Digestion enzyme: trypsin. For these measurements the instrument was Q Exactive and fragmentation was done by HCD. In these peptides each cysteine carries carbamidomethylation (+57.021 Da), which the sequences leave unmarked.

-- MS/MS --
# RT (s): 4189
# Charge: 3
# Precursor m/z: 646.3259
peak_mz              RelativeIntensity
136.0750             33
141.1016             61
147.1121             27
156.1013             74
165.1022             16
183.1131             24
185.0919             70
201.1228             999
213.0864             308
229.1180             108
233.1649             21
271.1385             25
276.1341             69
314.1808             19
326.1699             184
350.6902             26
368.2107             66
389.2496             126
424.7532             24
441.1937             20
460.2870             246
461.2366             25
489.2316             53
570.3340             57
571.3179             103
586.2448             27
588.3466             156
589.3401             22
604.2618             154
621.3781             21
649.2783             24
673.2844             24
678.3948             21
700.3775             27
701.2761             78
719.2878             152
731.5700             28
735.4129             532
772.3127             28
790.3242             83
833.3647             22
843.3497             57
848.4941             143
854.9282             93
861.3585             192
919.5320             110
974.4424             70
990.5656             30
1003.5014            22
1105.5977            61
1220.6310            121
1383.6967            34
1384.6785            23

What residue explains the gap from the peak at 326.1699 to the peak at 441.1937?
The peaks are 115.0238 apart, matching aspartate (D) with residue mass 115.0269.

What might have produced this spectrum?
DIPDLYDDAAIFQAK[GG]K
Chance of being right: 99%

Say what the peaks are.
[(136.0750, "immonium Y"), (147.1121, "y(1)"), (185.0919, "int(PD-CO)"), (201.1228, "a(2)"), (213.0864, "int(PD)"), (229.1180, "b(2)"), (276.1341, "int(FQ)"), (314.1808, "int(AK[GG])"), (326.1699, "b(3)"), (368.2107, "y(5)++"), (389.2496, "y(2)"), (424.7532, "y(6)++"), (441.1937, "b(4)"), (460.2870, "y(3)"), (489.2316, "int(PDLY)"), (570.3340, "y(4)-H2O"), (571.3179, "y(4)-NH3"), (588.3466, "y(4)"), (604.2618, "int(PDLYD)"), (719.2878, "int(PDLYDD)"), (735.4129, "y(5)"), (848.4941, "y(6)"), (854.9282, "y(14)++"), (919.5320, "y(7)"), (990.5656, "y(8)"), (1105.5977, "y(9)"), (1220.6310, "y(10)"), (1383.6967, "y(11)")]

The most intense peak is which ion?
That's a(2) at m/z 201.1228, in other words the first 2 residues (DI), charge 1+, minus CO.

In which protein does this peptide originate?
Squalene monooxygenase (Sqle, P52019), residues 435 to 450.